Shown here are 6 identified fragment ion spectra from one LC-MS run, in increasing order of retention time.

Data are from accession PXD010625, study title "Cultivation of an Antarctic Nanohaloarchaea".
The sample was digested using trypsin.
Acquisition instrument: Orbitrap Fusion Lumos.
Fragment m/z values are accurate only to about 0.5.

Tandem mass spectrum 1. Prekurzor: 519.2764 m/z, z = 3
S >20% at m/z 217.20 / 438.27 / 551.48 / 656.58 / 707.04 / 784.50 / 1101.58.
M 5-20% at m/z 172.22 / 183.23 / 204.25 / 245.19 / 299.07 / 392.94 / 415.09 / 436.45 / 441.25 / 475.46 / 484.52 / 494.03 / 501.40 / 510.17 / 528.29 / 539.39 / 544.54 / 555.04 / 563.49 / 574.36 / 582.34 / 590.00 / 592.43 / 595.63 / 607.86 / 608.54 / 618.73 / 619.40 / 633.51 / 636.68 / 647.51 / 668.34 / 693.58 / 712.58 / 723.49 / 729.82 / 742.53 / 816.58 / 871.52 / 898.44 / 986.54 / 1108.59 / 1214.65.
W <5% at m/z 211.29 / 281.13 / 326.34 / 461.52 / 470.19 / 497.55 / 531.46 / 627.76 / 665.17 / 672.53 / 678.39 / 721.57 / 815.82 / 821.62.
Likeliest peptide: MIPIDDSPIVRDGK (confidence 99%)
Share of listed intensity explained: 54%
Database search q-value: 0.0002
Fragment assignments: 204.25 is y2, 217.20 is a2, 245.19 is b2, 392.94 is y7^2+, 436.45 is y8^2+, 438.27 is y12^3+, 494.03 is y9^2+, 551.48 is y10^2+, 574.36 is y5, 607.86 is y11^2+, 619.40 is b11^2+, 647.51 is y12-H2O^2+, 656.58 is y12^2+, 784.50 is y7, 871.52 is y8, 986.54 is y9, 1101.58 is y10, 1214.65 is y11

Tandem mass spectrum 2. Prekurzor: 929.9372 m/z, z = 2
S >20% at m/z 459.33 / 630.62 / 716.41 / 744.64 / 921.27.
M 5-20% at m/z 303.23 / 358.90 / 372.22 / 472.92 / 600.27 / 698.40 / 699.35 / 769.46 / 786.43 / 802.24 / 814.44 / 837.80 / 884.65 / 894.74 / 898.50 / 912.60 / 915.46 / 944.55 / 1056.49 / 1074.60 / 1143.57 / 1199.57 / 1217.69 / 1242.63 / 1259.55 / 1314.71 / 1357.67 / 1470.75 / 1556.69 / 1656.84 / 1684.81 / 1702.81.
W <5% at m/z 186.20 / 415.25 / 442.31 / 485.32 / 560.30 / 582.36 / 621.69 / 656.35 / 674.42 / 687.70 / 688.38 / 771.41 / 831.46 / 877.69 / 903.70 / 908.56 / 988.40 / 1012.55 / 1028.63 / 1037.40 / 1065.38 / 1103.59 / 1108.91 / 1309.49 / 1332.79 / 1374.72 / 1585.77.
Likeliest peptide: ANADLDWELDAADRQR (confidence 99%)
Share of listed intensity explained: 73%
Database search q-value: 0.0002
Fragment assignments: 186.20 is b2, 303.23 is y2, 372.22 is b4, 442.31 is y3-NH3, 459.33 is y3, 472.92 is y8^2+, 485.32 is b5, 582.36 is b6-H2O, 600.27 is b6, 630.62 is y10^2+, 698.40 is y6-H2O, 716.41 is y6, 744.64 is y12^2+, 769.46 is b7-NH3, 786.43 is b7, 814.44 is y7-NH3, 831.46 is y7, 898.50 is b8-NH3, 915.46 is b8, 921.27 is parent-H2O^2+, 944.55 is y8, 1028.63 is b9, 1056.49 is y9-NH3, 1143.57 is b10, 1242.63 is y10-NH3, 1357.67 is y11-NH3, 1374.72 is y11, 1470.75 is y12-NH3, 1556.69 is b14, 1585.77 is y13-NH3, 1684.81 is b15

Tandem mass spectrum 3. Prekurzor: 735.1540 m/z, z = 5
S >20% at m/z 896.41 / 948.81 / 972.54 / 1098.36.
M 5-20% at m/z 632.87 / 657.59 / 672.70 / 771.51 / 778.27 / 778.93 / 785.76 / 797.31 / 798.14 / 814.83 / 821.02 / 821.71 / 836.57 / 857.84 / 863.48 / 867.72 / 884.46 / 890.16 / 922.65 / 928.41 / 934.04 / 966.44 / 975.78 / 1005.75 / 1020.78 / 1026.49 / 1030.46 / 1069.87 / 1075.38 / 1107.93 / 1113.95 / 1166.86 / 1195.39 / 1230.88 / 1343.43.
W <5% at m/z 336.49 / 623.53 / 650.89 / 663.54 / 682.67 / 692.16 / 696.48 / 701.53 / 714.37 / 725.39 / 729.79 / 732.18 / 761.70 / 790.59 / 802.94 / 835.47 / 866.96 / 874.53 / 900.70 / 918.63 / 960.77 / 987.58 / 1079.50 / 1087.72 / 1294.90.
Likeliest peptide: IGYDFYNNPQAGHGELPKELDREYLETAFER (confidence 99%)
Share of listed intensity explained: 33%
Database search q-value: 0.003
Fragment assignments: 771.51 is y12^2+, 797.31 is y20^3+, 821.02 is y21^3+, 934.04 is y24^3+, 948.81 is y15^2+, 987.58 is b8, 1026.49 is y26^3+, 1069.87 is y17^2+, 1075.38 is y27^3+, 1098.36 is y18^2+, 1166.86 is y19^2+ or b30^3+, 1195.39 is y20^2+, 1230.88 is y21^2+, 1294.90 is y22^2+, 1343.43 is y23^2+

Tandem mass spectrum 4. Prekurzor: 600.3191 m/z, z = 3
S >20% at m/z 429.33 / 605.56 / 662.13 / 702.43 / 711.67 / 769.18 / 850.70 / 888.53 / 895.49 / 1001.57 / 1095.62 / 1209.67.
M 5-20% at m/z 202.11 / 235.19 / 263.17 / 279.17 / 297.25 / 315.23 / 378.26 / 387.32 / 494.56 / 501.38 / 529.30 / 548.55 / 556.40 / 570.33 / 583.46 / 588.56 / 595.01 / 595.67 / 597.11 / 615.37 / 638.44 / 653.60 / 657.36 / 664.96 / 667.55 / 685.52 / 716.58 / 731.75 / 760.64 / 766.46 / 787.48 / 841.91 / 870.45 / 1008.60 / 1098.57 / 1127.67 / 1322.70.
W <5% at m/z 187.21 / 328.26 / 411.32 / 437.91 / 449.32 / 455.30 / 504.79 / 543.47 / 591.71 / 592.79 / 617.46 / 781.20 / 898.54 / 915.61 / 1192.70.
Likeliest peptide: VYDVLNSLEQHNLVR (confidence 99%)
Share of listed intensity explained: 49%
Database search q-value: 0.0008
Fragment assignments: 235.19 is a2, 263.17 is b2, 378.26 is b3, 387.32 is y3, 449.32 is a4, 501.38 is y4, 504.79 is y8^2+, 548.55 is y9^2+, 605.56 is y10^2+, 638.44 is y5, 662.13 is y11^2+, 702.43 is y12-H2O^2+, 711.67 is y12^2+, 766.46 is y6, 769.18 is y13^2+, 850.70 is y14^2+, 895.49 is y7, 1008.60 is y8, 1095.62 is y9, 1209.67 is y10, 1322.70 is y11

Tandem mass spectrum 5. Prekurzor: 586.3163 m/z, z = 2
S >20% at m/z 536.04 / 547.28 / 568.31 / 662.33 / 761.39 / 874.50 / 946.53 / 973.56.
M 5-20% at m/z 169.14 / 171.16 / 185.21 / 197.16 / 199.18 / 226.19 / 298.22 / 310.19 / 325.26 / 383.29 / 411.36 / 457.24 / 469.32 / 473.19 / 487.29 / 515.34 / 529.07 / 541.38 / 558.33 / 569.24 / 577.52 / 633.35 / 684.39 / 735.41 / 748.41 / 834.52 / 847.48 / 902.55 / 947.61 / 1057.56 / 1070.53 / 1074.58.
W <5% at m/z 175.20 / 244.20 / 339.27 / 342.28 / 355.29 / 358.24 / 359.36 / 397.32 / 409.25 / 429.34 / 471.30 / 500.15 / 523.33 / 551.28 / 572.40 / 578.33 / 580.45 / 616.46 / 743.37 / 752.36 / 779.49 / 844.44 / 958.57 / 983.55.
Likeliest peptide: TPVIVDWWR (confidence 99%)
Share of listed intensity explained: 56%
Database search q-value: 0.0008
Fragment assignments: 171.16 is a2, 175.20 is y1, 199.18 is b2, 298.22 is b3, 383.29 is a4, 411.36 is b4, 487.29 is y7^2+, 536.04 is y8^2+, 547.28 is y3, 577.52 is parent-H2O^2+, 662.33 is y4, 743.37 is y5-H2O, 761.39 is y5, 874.50 is y6, 973.56 is y7, 1070.53 is y8

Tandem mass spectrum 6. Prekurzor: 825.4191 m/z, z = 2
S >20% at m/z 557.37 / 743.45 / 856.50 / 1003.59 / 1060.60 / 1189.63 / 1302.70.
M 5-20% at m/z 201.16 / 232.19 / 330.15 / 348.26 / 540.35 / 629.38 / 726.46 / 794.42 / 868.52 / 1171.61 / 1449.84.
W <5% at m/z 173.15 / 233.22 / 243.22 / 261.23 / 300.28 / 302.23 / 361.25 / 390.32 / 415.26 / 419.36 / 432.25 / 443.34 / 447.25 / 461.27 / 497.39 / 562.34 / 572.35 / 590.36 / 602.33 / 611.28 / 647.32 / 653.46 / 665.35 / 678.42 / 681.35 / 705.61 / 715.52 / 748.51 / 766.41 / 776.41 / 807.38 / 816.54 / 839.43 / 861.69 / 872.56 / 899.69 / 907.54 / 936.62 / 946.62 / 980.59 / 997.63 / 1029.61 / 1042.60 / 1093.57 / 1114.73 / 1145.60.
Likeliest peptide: EAFLEGFIWPVEGR (confidence 99%)
Share of listed intensity explained: 83%
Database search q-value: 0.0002
Fragment assignments: 173.15 is a2, 201.16 is b2, 232.19 is y2, 330.15 is b3-H2O, 348.26 is b3, 361.25 is y3, 461.27 is b4, 540.35 is y5-NH3, 557.37 is y5, 562.34 is a5, 572.35 is b5-H2O, 590.36 is b5, 629.38 is b6-H2O, 647.32 is b6, 726.46 is y6-NH3, 743.45 is y6, 766.41 is a7, 776.41 is b7-H2O, 794.42 is b7, 816.54 is parent-H2O^2+, 839.43 is y7-NH3, 856.50 is y7, 907.54 is b8, 1003.59 is y8, 1042.60 is y9-H2O, 1060.60 is y9, 1093.57 is b9, 1171.61 is y10-H2O, 1189.63 is y10, 1302.70 is y11, 1449.84 is y12